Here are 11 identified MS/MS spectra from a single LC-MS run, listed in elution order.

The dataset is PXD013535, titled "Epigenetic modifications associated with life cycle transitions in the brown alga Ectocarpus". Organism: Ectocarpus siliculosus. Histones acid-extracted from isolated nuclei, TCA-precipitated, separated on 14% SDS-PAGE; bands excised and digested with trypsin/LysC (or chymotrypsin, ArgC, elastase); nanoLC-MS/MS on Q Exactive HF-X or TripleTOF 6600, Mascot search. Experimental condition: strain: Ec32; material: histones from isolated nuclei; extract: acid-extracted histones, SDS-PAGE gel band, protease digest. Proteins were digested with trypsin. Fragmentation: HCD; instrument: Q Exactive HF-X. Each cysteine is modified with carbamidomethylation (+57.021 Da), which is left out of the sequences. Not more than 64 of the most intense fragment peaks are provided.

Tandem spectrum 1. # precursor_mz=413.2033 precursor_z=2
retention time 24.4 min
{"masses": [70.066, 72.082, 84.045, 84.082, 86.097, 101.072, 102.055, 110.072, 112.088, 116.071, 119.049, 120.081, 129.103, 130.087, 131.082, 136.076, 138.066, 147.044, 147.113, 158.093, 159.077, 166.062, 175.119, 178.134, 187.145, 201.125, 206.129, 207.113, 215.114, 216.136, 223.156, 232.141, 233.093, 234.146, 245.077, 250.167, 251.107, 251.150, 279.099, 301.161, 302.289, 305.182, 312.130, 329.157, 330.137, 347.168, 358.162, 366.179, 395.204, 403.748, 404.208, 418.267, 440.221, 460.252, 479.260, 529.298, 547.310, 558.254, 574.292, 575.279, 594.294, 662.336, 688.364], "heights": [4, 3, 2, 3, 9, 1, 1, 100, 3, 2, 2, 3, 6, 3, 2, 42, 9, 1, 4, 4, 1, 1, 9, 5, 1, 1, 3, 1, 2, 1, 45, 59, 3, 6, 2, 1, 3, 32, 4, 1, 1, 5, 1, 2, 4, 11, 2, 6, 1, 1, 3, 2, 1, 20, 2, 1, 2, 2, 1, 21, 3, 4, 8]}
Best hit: YDELASK (prob. 99%)
Molecular formula: C36H56N8O14
Precursor neutral mass: 824.392 Da
Order not fixed by the main ion series: none
Peak assignments: imm. E-H2O (84.045), imm. K-NH3 (84.082), imm. L/I (86.097), imm. E (102.055), y1-H2O (129.103), y1-NH3 (130.087), imm. Y (136.076), y1 (147.113), y4-NH3++ (201.125), y2-H2O (216.136), y2 (234.146), a2 (251.107), b2 (279.099), y3 (305.182), y4 (418.267), y5-H2O (529.298), y5 (547.310), y6 (662.336)

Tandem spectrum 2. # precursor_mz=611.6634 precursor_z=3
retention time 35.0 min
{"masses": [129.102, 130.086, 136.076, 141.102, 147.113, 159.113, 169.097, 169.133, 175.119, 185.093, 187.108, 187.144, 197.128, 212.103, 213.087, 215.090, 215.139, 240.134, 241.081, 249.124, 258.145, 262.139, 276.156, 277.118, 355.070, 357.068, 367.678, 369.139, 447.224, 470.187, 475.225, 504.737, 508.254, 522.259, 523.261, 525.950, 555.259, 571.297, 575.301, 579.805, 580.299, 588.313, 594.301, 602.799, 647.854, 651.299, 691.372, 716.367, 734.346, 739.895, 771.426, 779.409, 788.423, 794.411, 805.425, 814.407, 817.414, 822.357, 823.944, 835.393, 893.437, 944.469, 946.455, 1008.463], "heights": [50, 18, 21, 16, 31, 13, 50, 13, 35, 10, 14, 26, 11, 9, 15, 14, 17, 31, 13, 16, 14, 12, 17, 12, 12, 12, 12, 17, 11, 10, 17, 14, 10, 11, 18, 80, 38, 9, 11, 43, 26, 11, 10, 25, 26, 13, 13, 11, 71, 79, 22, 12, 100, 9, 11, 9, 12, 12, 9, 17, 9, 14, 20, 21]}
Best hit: VSAPPSPNSPKPVVAEEK (prob. 99%)
Molecular formula: C81H133N21O27
Precursor neutral mass: 1831.968 Da
Order not fixed by the main ion series: V1-S2, P7-K11, P12-V13, V14-E16
Peak assignments: y1-H2O (129.102), y1-NH3 (130.086), y1 (147.113), a2 (159.113), b2-H2O (169.097), b2 (187.108), b3-H2O (240.134), b3 (258.145), y2 (276.156), y15+++ (525.950), y5 (575.301), y12++ (647.854), y13++ (691.372), y14++ (739.895), y7 (771.426), y15++ (788.423), y16++ (823.944)

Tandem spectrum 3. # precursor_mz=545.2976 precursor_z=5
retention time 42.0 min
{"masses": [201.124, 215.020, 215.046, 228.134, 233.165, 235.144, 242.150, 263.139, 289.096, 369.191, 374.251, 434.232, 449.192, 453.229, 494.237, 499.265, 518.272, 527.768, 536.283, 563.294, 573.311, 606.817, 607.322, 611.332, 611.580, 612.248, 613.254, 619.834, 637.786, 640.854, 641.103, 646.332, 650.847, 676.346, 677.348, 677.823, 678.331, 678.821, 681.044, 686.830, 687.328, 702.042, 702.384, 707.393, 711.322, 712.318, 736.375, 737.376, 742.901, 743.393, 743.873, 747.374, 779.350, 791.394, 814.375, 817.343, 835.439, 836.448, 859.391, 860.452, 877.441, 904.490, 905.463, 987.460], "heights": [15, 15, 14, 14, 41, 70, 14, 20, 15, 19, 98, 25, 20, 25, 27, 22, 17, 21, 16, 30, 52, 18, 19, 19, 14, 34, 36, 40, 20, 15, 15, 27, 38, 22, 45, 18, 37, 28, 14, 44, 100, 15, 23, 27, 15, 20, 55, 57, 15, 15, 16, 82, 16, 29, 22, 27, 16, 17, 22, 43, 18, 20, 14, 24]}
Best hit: YVEVKHGRIAM(ox)LAIAGHLTQQNTR (prob. 99%)
Molecular formula: C118H196N38O34S
Precursor neutral mass: 2721.452 Da
Order not fixed by the main ion series: Y1-V2, E3-K5, H6-M11, Q21-R24
Peak assignments: a2 (235.144), internal-IAG (242.150), b2 (263.139), b11+++ (434.232), y8++ (499.265), y4 (518.272), y9++ (527.768), y10++ (563.294), y11-NH3++ (611.332), y11++ (619.834), y5 (646.332), b11++ (650.847), y19+++ (702.042), b12++ (707.393), b13++ (742.901), y6 (747.374), y7 (860.452)

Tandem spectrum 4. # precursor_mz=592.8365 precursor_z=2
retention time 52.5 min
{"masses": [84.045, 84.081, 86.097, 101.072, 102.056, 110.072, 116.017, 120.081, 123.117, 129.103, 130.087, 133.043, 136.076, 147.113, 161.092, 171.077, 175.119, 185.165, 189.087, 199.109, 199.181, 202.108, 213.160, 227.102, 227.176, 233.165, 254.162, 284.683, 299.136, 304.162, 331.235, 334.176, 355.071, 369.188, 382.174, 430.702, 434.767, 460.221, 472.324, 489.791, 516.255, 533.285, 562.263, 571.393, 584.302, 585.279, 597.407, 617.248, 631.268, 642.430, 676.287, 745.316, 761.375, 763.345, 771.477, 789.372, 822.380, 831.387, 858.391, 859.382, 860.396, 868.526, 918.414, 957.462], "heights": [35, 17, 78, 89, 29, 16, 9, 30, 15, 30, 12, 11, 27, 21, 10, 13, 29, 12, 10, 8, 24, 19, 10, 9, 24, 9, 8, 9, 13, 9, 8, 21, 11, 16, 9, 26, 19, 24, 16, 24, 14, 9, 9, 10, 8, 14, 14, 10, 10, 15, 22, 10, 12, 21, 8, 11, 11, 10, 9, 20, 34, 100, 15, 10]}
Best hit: TSQPEAVALLR (prob. 99%)
Molecular formula: C51H89N15O17
Precursor neutral mass: 1183.658 Da
Order not fixed by the main ion series: T1-S2, A8-L10
Peak assignments: imm. E-H2O (84.045), imm. L/I (86.097), imm. Q (101.072), imm. E (102.056), a2 (161.092), b2-H2O (171.077), y1 (175.119), b2 (189.087), b3-H2O (299.136), y8++ (434.767), y4 (472.324), y9-H2O++ (489.791), y5 (571.393), y6 (642.430), y7 (771.477), y8 (868.526)

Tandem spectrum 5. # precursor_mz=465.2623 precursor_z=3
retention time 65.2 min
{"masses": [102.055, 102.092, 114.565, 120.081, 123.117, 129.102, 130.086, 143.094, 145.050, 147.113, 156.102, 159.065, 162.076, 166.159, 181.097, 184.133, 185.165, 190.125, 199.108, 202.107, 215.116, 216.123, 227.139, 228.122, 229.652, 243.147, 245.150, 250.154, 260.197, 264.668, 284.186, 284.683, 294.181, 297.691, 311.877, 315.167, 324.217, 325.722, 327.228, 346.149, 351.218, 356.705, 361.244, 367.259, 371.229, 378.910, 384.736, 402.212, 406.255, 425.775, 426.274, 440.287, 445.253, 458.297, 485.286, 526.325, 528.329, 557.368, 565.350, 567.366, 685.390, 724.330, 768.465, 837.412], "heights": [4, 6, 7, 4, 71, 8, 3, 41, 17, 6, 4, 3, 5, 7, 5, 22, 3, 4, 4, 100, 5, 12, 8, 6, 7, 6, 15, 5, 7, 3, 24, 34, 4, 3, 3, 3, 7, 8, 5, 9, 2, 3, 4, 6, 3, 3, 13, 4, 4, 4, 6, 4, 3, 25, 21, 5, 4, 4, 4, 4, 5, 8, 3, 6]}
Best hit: KFFDGELVPTLK (prob. 90%)
Molecular formula: C67H104N14O18
Precursor neutral mass: 1392.765 Da
Order not fixed by the main ion series: K1-E6
Peak assignments: imm. E (102.055), imm. F (120.081), y1-H2O (129.102), y1-NH3 (130.086), y1 (147.113), y4++ (229.652), y2 (260.197), y3 (361.244), y4-H2O (440.287), y4 (458.297), y5 (557.368), b6 (724.330), b7 (837.412)

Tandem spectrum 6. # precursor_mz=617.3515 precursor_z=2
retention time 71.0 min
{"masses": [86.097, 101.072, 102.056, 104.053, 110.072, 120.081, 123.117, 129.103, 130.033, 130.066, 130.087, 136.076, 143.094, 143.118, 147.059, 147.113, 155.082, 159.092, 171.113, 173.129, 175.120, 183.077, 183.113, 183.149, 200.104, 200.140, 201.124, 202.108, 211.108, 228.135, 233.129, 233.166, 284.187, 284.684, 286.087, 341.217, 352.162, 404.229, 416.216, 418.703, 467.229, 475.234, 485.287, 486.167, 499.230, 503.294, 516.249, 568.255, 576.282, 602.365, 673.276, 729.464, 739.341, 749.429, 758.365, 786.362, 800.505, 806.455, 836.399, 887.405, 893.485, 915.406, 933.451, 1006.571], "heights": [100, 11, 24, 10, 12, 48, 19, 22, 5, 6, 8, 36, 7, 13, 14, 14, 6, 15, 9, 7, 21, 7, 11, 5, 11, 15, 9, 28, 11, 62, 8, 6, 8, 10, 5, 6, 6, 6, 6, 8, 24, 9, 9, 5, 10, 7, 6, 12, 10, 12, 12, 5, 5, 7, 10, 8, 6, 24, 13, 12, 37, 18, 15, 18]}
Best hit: LNLSGFSGLAVR (prob. 99%)
Molecular formula: C55H92N16O16
Precursor neutral mass: 1232.688 Da
Order not fixed by the main ion series: L1-N2, S7-V11
Peak assignments: imm. L/I (86.097), imm. F (120.081), y1 (175.120), a2 (200.140), b2-NH3 (211.108), b2 (228.135), b3 (341.217), y6 (602.365), y7 (749.429), y8 (806.455), y9 (893.485), y10 (1006.571)

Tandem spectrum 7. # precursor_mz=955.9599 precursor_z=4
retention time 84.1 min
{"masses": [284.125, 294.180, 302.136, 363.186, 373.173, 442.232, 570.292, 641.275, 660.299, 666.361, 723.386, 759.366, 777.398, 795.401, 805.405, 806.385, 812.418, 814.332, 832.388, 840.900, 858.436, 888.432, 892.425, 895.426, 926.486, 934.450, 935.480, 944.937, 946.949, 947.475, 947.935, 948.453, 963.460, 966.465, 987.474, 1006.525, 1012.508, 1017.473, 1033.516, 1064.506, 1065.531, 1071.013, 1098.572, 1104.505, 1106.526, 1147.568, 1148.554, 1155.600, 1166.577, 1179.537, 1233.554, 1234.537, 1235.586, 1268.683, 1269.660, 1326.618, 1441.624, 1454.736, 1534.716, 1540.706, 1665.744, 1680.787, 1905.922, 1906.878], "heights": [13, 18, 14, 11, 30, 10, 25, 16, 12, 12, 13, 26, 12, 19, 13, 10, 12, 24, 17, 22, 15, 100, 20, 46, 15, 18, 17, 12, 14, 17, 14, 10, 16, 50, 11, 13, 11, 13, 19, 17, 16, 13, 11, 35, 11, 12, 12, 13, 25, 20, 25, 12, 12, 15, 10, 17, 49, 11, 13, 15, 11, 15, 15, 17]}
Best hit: KPTDYSIEVNTNGNFPGAPPVFELESEPEEGIDTK (prob. 90%)
Molecular formula: C169H254N40O61
Precursor neutral mass: 3819.810 Da
Order not fixed by the main ion series: K1-D4, Y5-I7, T11-F15, P16-A18, P19-L24, P28-I32, D33-K35
Peak assignments: internal-PPV (294.180), y3 (363.186), b4 (442.232), internal-PPVFE (570.292), internal-PEEGID (641.275), b7 (805.405), b15-NH3++ (832.388), b15++ (840.900), y8 (888.432), b8 (934.450), b18-NH3++ (944.937), y9 (1017.473), b9 (1033.516), y20++ (1071.013), y10 (1104.505), b10 (1147.568), y11 (1233.554), b15 (1680.787), b18 (1905.922)

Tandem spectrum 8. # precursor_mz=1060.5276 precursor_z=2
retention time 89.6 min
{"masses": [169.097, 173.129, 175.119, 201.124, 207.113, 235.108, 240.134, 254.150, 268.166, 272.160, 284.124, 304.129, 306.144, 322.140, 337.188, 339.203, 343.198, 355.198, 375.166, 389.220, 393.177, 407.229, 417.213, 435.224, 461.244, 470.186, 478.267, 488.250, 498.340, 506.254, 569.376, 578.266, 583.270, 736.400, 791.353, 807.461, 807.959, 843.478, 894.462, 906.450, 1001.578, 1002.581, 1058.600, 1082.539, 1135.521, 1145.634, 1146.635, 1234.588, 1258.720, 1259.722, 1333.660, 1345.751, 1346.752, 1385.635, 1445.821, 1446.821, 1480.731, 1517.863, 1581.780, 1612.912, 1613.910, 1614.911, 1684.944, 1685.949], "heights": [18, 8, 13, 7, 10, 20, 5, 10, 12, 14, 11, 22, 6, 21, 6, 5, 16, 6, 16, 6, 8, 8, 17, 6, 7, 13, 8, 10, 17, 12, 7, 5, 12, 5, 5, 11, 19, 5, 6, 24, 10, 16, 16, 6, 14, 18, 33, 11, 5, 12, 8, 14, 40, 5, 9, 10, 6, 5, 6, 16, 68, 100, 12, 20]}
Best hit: GIDGPVTFVVGGDPQVEFMR (prob. 90%)
Molecular formula: C95H146N24O29S
Precursor neutral mass: 2119.041 Da
Order not fixed by the main ion series: G1-V6, G11-D13, P14-M19
Peak assignments: y1 (175.119), y7 (906.450), y10 (1135.521), y11 (1234.588), y12 (1333.660), y13 (1480.731), y14 (1581.780)
Likely co-fragmented peptide: YASIAPAVSLSGPTSFAPLIR, charge 2, m/z 1059.59; its peaks: b2 (235.108), b3 (322.140), b4 (435.224), y4 (498.340), y5 (569.376), y9 (1001.578), y10 (1058.600), y11 (1145.634), y12 (1258.720), y13 (1345.751), y16 (1612.912)

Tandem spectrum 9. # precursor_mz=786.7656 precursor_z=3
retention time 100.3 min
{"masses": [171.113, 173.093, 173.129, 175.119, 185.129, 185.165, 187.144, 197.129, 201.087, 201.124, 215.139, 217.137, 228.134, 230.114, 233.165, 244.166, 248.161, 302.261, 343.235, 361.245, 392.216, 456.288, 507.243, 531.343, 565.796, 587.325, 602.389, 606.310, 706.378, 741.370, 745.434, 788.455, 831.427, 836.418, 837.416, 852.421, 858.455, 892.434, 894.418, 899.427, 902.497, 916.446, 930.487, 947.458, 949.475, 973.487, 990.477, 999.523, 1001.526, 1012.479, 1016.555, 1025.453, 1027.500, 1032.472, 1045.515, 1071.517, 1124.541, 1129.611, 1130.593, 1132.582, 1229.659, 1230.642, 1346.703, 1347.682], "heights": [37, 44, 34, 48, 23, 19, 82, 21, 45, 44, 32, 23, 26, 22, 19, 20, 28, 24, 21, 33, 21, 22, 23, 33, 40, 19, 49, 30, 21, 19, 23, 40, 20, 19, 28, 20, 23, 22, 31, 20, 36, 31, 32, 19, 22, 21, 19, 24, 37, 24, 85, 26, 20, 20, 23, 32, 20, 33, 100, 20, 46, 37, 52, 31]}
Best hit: TLGPDHPLVAEVLNNWAGLLTK (prob. 99%)
Molecular formula: C108H172N28O31
Precursor neutral mass: 2357.275 Da
Order not fixed by the main ion series: T1-L2, G3-L8, G18-L19, T21-K22
Peak assignments: internal-LG (171.113), a2 (187.144), b2-H2O (197.129), b2 (215.139), internal-LN (228.134), a3 (244.166), y2 (248.161), y3-H2O (343.235), y3 (361.245), y5 (531.343), b11++ (565.796), y6 (602.389), y13-NH3++ (706.378), y7 (788.455), b8 (831.427), y8 (902.497), b9 (930.487), b19++ (999.523), b10 (1001.526), y9 (1016.555), b11 (1130.593), b12 (1229.659)
Likely co-fragmented peptide: EALM(ox)TTVHAM(ox)TATQMVVDGTSK, charge 3, m/z 785.37; its peaks: b2 (201.087), y4 (392.216), y5 (507.243), y6 (606.310), y8 (836.418), b8 (899.427)

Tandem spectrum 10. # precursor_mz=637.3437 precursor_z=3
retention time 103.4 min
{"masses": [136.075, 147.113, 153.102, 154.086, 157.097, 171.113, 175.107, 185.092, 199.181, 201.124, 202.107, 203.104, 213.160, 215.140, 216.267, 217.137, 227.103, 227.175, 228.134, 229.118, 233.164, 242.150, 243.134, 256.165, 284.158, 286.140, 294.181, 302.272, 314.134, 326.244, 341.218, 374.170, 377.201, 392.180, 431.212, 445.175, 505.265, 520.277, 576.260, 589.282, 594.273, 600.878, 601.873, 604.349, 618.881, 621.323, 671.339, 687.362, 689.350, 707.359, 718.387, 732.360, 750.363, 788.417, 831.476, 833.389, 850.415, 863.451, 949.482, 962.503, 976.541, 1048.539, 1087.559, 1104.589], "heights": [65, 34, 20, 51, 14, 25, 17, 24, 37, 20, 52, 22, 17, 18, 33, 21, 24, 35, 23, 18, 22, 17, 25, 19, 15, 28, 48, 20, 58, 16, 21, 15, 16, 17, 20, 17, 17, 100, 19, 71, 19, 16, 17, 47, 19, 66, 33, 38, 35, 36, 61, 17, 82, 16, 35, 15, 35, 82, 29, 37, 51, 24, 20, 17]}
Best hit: TTVEYLVQLLETPEFK (prob. 99%)
Molecular formula: C89H140N18O28
Precursor neutral mass: 1909.009 Da
Order not fixed by the main ion series: V3-E4, P13-E14
Peak assignments: imm. Y (136.075), y1 (147.113), a2 (175.107), b2-H2O (185.092), internal-LL-CO (199.181), internal-TV (201.124), b2 (203.104), internal-LV (213.160), internal-LE-CO (215.140), internal-PE (227.103), internal-LL (227.175), internal-VQ (228.134), internal-VE (229.118), internal-QL (242.150), internal-LE (243.134), b3-H2O (284.158), y2 (294.181), internal-LVQ (341.218), internal-PEF (374.170), internal-VEY (392.180), b4 (431.212), internal-VEYL (505.265), y4 (520.277), b5-H2O (576.260), b5 (594.273), y5 (621.323), b6-H2O (689.350), b6 (707.359), y6-H2O (732.360), y6 (750.363), b7-H2O (788.417), y7 (863.451), y8 (976.541), y9-NH3 (1087.559), y9 (1104.589)

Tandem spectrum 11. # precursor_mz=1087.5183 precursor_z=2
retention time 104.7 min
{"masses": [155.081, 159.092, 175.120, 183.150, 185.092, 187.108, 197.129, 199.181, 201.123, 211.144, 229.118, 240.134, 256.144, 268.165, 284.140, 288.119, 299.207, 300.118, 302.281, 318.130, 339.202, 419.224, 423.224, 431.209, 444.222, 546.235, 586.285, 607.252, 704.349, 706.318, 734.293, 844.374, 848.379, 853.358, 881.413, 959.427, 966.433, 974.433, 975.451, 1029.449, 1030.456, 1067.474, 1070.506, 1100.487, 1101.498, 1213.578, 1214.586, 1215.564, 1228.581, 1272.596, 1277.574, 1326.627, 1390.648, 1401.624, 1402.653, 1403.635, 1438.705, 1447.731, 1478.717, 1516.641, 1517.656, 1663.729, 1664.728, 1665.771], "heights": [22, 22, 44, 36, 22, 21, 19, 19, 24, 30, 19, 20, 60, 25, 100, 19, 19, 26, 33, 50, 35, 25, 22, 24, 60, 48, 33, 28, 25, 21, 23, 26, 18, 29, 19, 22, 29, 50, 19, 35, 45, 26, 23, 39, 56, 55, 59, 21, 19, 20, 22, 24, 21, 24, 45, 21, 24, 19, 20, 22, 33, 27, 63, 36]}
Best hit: LLPWFDGMLAANEEYFEK at M+1 (prob. 90%)
Molecular formula: C103H145N21O29S
Precursor neutral mass: 2173.022 Da (M+1 peak)
Order not fixed by the main ion series: L1-W4, F5-D6, G7-M8, A11-N12, F16-K18
Peak assignments: imm. W (159.092), a2 (199.181), y3 (423.224), y4 (586.285), y6 (844.374), y8 (1029.449), y8 isotope (1030.456), y9 (1100.487), y9 isotope (1101.498), y10 (1213.578), y10 isotope (1214.586), y12 (1401.624), y14 (1663.729), y14 isotope (1664.728)